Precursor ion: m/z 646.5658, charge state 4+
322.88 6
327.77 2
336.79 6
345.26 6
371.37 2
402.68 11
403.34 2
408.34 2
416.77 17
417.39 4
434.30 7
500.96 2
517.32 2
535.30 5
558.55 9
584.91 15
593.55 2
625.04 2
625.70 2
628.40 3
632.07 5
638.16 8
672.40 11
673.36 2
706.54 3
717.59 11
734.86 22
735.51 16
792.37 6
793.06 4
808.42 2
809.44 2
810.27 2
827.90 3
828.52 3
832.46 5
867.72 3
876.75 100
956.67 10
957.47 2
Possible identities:
1. [+304.2071]-ETHC[+57.0215]PADGPEQC[+57.0215]ELVQRPR: secure, 99%
Chemical formula: C100[13C]7H172N32[15N]2O36S2; Precursor error: +2.0 ppm; Share of listed intensity explained: 70%; Backbone bonds with an ion: 9 of 18; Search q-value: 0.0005; From protein: Voltage-dependent calcium channel subunit alpha-2/delta-2 (Cacna2d2, Q8CFG6); Species: Rattus norvegicus; Residues whose order the peaks leave open: P9-E10, Q11-R19
Peaks accounted for:
322.88 6 ?
327.77 2 ?
336.79 6 b3(2+)
345.26 6 ?
371.37 2 ?
402.68 11 ?
403.34 2 ?
408.34 2 ?
416.77 17 b4(2+)
417.39 4 ?
434.30 7 b1
500.96 2 b6(2+)
517.32 2 ?
535.30 5 b2
558.55 9 b7(2+)
584.91 15 ?
593.55 2 y9(2+)
625.04 2 ?
625.70 2 ?
628.40 3 ?
632.07 5 ?
638.16 8 y16(3+)
672.40 11 b3
673.36 2 b3 M+1
706.54 3 y11(2+)
717.59 11 y18(3+)
734.86 22 y12(2+)
735.51 16 ?
792.37 6 y13(2+)
793.06 4 ?
808.42 2 ?
809.44 2 ?
810.27 2 ?
827.90 3 y14(2+)
828.52 3 ?
832.46 5 b4
867.72 3 ?
876.75 100 y15(2+)
956.67 10 y16(2+)
957.47 2 ?

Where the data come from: Sample origin: Rattus norvegicus. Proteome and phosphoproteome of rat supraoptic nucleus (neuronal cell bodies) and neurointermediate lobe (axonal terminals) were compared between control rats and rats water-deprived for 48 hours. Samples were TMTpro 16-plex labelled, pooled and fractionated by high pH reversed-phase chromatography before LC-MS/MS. Tissue lysed, trypsin digested, TMTpro 16-plex labelled and pooled; high pH reversed-phase fractionation (20 fractions) or TiO2/FeNTA phosphopeptide enrichment; nano-LC Orbitrap Fusion Lumos, SPS-MS3. Sample conditions: strain: Sprague Dawley; material: supraoptic nucleus (neuronal cell bodies); group: treatments mixed within TMT plex: control and 48 h water deprivation; fraction: 12. Digestion enzyme: trypsin. Tandem mass spectra were obtained on Orbitrap Fusion Lumos by means of CID fragmentation. The fragment scans are low resolution (about ±0.5 m/z).